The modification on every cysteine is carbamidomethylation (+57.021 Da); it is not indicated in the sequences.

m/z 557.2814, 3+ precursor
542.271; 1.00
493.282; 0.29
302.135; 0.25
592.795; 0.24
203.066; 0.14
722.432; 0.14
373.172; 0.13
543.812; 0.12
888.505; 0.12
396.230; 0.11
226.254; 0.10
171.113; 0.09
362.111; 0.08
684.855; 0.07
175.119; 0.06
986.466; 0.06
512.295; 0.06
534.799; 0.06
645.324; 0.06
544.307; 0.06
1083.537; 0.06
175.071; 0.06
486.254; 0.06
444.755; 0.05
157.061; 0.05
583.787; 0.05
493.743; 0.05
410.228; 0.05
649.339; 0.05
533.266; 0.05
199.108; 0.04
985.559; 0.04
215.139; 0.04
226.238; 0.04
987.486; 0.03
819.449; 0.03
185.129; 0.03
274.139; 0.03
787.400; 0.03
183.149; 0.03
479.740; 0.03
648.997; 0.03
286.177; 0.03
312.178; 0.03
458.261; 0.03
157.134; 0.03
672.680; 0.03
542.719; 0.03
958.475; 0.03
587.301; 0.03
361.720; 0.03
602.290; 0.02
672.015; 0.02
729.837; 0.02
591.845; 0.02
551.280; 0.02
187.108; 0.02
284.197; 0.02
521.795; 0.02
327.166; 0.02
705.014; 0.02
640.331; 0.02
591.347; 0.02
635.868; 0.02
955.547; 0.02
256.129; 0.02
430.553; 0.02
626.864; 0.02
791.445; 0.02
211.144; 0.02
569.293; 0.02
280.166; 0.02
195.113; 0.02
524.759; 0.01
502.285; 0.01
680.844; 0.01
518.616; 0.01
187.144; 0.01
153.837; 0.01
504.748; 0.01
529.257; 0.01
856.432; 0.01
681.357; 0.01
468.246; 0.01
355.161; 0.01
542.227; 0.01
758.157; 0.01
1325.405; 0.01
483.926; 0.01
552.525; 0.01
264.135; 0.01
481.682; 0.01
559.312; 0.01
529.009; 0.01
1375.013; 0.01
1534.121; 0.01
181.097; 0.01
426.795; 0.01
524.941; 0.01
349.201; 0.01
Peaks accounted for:
157.134  internal AL-CO
171.113  internal VA
175.071  a2
175.119  y1
181.097  internal TP-H2O
183.149  internal PL-CO
185.129  internal AL
187.144  internal LT-CO
195.113  internal PP
199.108  internal TP
203.066  b2
211.144  internal PL
215.139  internal LT
274.139  a3
284.197  internal VAL
286.177  internal ALT
302.135  b3
312.178  y2
355.161  b4-H2O
361.720  y6²⁺
362.111  internal PPS(ph)
373.172  b4
396.230  y7-H3PO4²⁺
444.755  y8-H3PO4²⁺
458.261  a5
468.246  b5-H2O
486.254  b5
493.282  y9-H3PO4²⁺
493.743  y8²⁺
512.295  y4
533.266  y9-H2O²⁺
542.271  y9²⁺
543.812  y10-H3PO4²⁺
551.280  prec-H2O³⁺
559.312  a6
569.293  b6-H2O
583.787  y10-H2O²⁺
587.301  b6
592.795  y10²⁺
635.868  y12-H3PO4²⁺
640.331  y11-H2O²⁺
649.339  y11²⁺
684.855  y12²⁺
722.432  y6
791.445  y7-H3PO4
888.505  y8-H3PO4
985.559  y9-H3PO4
1083.537  y9
Ranking: {"SDVALTPPS(ph)PLSIHR": "99%"}
Explained intensity: 75%; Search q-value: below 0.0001; Neutral mass: 1668.822 Da

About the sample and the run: Taxonomy: Arabidopsis thaliana. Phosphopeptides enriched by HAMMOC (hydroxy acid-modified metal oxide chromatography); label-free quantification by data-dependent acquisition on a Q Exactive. Experimental condition: strain: Col-0; genotype: wild type; material: root; treatment: abscisic acid (ABA); dose: 50 µM; time: 0 min; extract: phosphopeptide enrichment (HAMMOC). The digestion used trypsin. Note that the data were acquired on Q Exactive with HCD fragmentation.